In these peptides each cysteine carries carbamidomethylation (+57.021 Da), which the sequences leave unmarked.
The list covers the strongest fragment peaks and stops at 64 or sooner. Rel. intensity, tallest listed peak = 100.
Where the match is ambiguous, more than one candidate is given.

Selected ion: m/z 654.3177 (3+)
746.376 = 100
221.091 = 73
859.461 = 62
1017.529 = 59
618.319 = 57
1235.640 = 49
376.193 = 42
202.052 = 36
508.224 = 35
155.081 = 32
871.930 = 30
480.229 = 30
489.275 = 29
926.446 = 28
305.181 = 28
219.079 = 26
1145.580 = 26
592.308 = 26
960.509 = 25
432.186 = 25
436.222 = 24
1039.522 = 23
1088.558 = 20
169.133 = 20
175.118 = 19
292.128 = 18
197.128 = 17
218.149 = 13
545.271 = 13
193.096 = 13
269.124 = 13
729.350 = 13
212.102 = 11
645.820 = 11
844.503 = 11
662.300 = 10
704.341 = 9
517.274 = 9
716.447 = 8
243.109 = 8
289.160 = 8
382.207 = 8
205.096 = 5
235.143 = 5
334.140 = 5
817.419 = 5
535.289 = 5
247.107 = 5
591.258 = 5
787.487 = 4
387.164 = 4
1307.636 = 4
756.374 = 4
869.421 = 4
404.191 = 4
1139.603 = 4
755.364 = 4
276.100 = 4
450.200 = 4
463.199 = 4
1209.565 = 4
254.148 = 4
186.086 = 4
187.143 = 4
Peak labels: 218.149: y_2 +AK; 305.181: y_3 +S; 436.222: y_4 +M; 535.289: y_5 +V; 592.308: y_6 +G; 755.364: y_7 +Y; 869.421: y_8 +N; 926.446: y_9 +G; 1039.522: y_10 +L; 1235.640: y_12 +PV; 618.319: y_12^2; 871.930: y_17^2; 219.079: b_2 +AM[Oxidation]; 276.100: b_3 +G; 517.274: y_5-H2O; 155.081: b_2-CH4SO; 212.102: b_3-CH4SO; 269.124: b_4-CH4SO; 662.300: b_7-CH4SO; 243.109: int GGQ
Peptide call: AM[Oxidation]GGQQHPVLGNYGVMSAK, 99%
Molecular formula: C83H133N25O26S2; Cleavages seen: 12 of 18; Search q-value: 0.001; Neutral mass: 1959.931 Da

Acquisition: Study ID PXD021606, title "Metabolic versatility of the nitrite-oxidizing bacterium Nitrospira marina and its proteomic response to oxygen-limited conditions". The material is from Nitrospira marina Nb-295. Nitrospira marina Nb-295 genome was analysed and its physiology tested; the proteome was compared between cultures grown at atmospheric O2 (~200 µM) and O2-limiting conditions (~5.6 µM). Cells were harvested in exponential growth from replicate cultures of each treatment and analysed by shotgun proteomics with spectral counting. Sample conditions: strain: Nb-295; material: cells. Protease: trypsin. The instrument in this experiment was Q Exactive.